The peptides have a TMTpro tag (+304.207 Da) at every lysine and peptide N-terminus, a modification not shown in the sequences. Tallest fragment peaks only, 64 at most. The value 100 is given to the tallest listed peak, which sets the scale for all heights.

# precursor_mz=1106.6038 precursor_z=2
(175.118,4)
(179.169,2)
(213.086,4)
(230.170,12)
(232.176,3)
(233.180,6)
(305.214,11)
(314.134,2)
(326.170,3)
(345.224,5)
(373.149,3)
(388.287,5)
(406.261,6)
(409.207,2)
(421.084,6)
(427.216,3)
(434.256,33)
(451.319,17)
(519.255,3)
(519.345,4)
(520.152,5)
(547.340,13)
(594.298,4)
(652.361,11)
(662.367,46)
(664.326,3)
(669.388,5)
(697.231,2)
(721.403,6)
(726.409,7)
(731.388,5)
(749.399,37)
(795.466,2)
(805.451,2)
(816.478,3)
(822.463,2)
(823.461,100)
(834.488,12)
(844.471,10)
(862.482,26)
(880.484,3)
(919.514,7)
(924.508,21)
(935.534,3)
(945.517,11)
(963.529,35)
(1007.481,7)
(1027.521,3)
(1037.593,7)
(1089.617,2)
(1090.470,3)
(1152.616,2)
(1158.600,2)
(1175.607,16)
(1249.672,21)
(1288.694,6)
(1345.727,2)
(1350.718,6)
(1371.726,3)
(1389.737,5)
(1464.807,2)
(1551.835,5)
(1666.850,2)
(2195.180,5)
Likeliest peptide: ELDSITPDITPGW(diox)K
P(correct): 0.90
Modified residues: dioxidation on W13
Molecular formula: C87[13C]14H160N18[15N]4O32
Theoretical neutral mass: 2211.1920 Da
Mass error: +0.5 ppm
Cleavages seen: 13 of 13
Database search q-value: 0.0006
From protein: MICOS complex subunit Mic60 (Immt, Q8CAQ8)
Neutral mass: 2211.193 Da
Order not shown by the fragments: none
What each peak is: internal PD 213.086 | cleaved tag 305.214 | internal TPD 314.134 | internal PDI 326.170 | internal PGW(diox) 373.149 | a1 406.261 | internal ITPD 427.216 | b1 434.256 | y1 451.319 | a2 519.345 | b2 547.340 | y2-NH3 652.361 | b3 662.367 | y2 669.388 | a4 721.403 | y3 726.409 | b4-H2O 731.388 | b4 749.399 | y4-H2O 805.451 | y4 823.461 | a5 834.488 | b5-H2O 844.471 | b5 862.482 | y5 924.508 | a6 935.534 | b6-H2O 945.517 | b6 963.529 | y6 1037.593 | y7 1152.616 | b8 1175.607 | y8 1249.672 | b9 1288.694 | y9 1350.718 | b10-H2O 1371.726 | b10 1389.737

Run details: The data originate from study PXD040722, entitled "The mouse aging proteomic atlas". This one is from Mus musculus. The digestion used trypsin. Instrument | Orbitrap Fusion Lumos.